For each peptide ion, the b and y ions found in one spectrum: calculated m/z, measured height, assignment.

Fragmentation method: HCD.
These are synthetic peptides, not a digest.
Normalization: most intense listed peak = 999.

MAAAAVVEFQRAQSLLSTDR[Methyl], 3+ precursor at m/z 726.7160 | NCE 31
189.135|110 = y1;203.085|140 = b2;274.122|250 = b3;345.159|80 = b4;416.196|100 = b5;492.241|30 = y4;515.265|40 = b6;580.823|40 = y10(2+);718.386|170 = y12(2+);782.908|340 = y13(2+);
832.442|999 = y14(2+);881.976|719 = y15(2+);917.495|639 = y16(2+);953.013|400 = y17(2+);988.532|490 = y18(2+);1024.050|180 = y19(2+)

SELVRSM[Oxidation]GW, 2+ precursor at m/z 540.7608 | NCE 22
205.097|809 = y1;217.082|849 = b2;262.119|260 = y2;330.166|400 = b3;409.154|40 = y3;410.205|30 = b7(2+);429.234|130 = b4;432.723|390 = y7(2+);438.716|60 = b8(2+);496.186|110 = y4;
585.336|170 = b5;652.287|490 = y5;672.367|50 = b6;751.356|649 = y6;819.403|300 = b7;864.440|999 = y7;876.424|430 = b8

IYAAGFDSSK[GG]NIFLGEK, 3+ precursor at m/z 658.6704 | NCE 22
147.113|40 = y1;277.155|240 = b2;333.177|40 = y3;348.192|90 = b3;419.229|30 = b4;446.261|30 = y4;476.250|10 = b5;575.317|20 = y9(2+);593.329|60 = y5;618.833|20 = y10(2+);
676.346|30 = y11(2+);691.341|10 = b12(2+);706.413|10 = y6;749.880|20 = y12(2+);778.391|180 = y13(2+);813.910|200 = y14(2+);820.456|30 = y7;849.428|999 = y15(2+);849.928|889 = b15(2+);930.960|280 = y16(2+);
1236.658|20 = y10

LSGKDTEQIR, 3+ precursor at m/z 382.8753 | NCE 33
175.119|200 = y1;201.123|40 = b2;273.156|30 = y4(2+);288.203|90 = y2;416.262|190 = y3;445.241|160 = y7(2+);473.751|140 = y8(2+);517.267|230 = y9(2+);545.304|140 = y4;602.314|20 = b6;
646.352|470 = y5;761.379|999 = y6;889.474|50 = y7;946.495|10 = y8

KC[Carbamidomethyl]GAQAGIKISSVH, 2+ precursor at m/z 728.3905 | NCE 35
156.077|999 = y1;255.145|110 = y2;289.133|80 = b2;342.177|60 = y3;346.154|20 = b3;417.191|10 = b4;429.209|140 = y4;514.289|10 = b10(2+);542.293|60 = y5;545.250|40 = b5;
584.328|20 = y12(2+);601.322|10 = b12(2+);616.287|60 = b6;650.856|20 = b13(2+);664.343|80 = y13(2+);670.388|90 = y6;673.309|40 = b7;783.472|20 = y7;786.393|150 = b8;840.494|80 = y8;
911.531|70 = y9;914.488|50 = b9;1027.572|40 = b10;1039.589|20 = y10;1114.604|20 = b11;1167.648|60 = y12;1201.636|20 = b12;1300.704|50 = b13;1327.679|20 = y13